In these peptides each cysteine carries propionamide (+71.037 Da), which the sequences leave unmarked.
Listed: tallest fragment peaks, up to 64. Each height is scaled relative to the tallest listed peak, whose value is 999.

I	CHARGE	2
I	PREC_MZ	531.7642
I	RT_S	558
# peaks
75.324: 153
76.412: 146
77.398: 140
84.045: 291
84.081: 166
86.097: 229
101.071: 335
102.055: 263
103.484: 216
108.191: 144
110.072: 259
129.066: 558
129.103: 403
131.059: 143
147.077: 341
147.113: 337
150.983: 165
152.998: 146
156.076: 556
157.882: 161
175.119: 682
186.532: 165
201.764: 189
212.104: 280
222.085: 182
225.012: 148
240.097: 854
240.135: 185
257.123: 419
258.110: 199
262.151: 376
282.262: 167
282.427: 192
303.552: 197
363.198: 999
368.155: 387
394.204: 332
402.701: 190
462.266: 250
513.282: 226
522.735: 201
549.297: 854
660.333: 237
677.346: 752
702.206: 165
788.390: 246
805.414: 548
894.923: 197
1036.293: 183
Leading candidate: EQQQSVTSR - 99%
Elemental formula: C41H71N15O18
Matched intensity: 48%
Bonds covered: 6 of 8
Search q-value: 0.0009
Source protein: DnaJ heat shock protein family (Hsp40) member B2 (DNAJB2, F6RC82)
Precursor neutral mass: 1061.514 Da
Order taken from the database: E1-Q2
Explained peaks: 84.045 = imm(E-H2O), 101.071 = imm(Q), 102.055 = a1, 175.119 = y1, 240.097 = b2-H2O, 257.123 = QQ internal, 258.110 = b2, 262.151 = y2, 363.198 = y3, 368.155 = b3-H2O, 394.204 = y7-H2O++, 462.266 = y4, 549.297 = y5, 660.333 = y6-NH3, 788.390 = y7-NH3, 805.414 = y7

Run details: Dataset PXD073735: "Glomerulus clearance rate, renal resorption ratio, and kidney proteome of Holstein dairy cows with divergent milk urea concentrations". Species of origin: Bos taurus. Experimental condition: strain: German Holstein; material: kidney cortex and medulla; medium: total mixed ration, 15% crude protein. The protease used was trypsin. Data acquired on Q Exactive HF.